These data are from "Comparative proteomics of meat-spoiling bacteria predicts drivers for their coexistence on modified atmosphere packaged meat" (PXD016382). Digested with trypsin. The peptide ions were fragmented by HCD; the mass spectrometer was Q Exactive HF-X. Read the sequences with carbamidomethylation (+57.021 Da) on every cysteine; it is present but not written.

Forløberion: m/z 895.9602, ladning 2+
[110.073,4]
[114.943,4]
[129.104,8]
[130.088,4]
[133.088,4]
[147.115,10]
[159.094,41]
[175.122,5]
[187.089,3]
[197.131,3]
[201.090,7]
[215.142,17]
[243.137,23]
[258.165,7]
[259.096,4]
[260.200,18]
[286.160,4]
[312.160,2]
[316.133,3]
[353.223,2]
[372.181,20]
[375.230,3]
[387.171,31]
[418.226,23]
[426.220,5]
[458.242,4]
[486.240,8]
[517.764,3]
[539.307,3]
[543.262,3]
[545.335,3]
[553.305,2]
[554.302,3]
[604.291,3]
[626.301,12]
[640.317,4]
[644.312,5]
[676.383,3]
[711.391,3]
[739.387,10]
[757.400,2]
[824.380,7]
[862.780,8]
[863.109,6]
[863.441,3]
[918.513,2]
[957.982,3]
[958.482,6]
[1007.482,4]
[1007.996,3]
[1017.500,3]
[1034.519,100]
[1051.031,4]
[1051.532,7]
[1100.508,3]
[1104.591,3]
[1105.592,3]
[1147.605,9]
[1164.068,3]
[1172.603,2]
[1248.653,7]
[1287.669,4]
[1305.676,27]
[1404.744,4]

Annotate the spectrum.
W immonium	159.094
y1	175.122
internal TI-H2O	197.131
b2	201.090
internal TI	215.142
internal WV-CO	258.165
internal WV	286.160
internal EW	316.133
b3	387.171
y3	418.226
b4	486.240
y9++	517.764
b5	543.262
y5	604.291
b6-H2O	626.301
b6	644.312
b7-H2O	739.387
b7	757.400
y7	824.380
y9-NH3	1017.500
y9	1034.519
y10	1147.605
y11	1248.653
y12-H2O	1287.669
y12	1305.676
y13	1404.744

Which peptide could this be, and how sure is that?
1) AEWVGTIPIGYADGWR - confident